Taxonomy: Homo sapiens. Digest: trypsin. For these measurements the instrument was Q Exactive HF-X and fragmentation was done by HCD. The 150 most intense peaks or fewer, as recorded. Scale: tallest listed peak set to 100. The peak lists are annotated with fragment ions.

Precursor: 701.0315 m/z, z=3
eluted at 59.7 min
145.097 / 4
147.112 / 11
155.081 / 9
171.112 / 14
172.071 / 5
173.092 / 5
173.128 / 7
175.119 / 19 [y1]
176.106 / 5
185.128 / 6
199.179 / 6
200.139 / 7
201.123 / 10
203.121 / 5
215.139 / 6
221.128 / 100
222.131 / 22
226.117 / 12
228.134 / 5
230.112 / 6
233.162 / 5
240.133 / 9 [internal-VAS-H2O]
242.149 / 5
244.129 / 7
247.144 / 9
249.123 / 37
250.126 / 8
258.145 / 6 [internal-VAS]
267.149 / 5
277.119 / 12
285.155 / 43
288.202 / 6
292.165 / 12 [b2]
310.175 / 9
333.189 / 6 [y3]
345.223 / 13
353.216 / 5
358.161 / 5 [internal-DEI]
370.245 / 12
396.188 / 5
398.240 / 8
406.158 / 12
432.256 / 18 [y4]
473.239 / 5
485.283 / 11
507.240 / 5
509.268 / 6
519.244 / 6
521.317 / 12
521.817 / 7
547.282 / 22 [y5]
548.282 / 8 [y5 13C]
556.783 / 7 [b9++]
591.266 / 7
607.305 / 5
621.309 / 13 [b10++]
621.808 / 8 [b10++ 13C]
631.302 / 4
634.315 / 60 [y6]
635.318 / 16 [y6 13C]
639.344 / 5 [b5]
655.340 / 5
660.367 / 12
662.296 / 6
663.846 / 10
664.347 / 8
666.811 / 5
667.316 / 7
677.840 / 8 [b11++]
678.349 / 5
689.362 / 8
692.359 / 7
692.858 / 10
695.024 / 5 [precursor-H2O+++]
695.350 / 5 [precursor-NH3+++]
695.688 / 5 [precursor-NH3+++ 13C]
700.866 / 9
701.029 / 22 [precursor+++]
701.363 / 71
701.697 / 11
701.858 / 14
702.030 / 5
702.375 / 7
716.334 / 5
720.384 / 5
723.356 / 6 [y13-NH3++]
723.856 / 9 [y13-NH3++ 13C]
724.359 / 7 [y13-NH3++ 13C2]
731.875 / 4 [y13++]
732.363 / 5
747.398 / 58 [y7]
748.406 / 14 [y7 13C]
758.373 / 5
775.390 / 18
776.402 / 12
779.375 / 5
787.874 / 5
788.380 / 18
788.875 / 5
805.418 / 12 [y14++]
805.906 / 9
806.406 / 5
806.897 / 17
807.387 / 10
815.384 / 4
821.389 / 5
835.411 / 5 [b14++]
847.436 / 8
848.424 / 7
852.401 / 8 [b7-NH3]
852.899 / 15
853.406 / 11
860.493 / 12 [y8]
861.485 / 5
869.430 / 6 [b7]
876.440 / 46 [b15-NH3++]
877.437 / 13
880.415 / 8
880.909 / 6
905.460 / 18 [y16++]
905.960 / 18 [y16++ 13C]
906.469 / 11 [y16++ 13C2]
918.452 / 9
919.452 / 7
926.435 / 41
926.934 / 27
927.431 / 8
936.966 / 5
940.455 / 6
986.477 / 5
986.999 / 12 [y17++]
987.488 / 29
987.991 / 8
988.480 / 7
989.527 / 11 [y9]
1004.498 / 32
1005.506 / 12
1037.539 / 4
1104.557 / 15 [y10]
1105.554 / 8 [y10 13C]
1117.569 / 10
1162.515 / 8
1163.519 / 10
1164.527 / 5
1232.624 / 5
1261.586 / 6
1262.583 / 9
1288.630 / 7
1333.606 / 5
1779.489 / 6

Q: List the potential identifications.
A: KYSIFTEKDEILSDVASR
Match confidence: almost certain, 99%
Probable co-eluting peptide: TFFEELAVEDKQAGEEEK (3+, m/z 700.33): 147.112 y1, 249.123 b2, 396.188 b3, 662.296 y6, 918.452 y8, 1162.515 y10, 1261.586 y11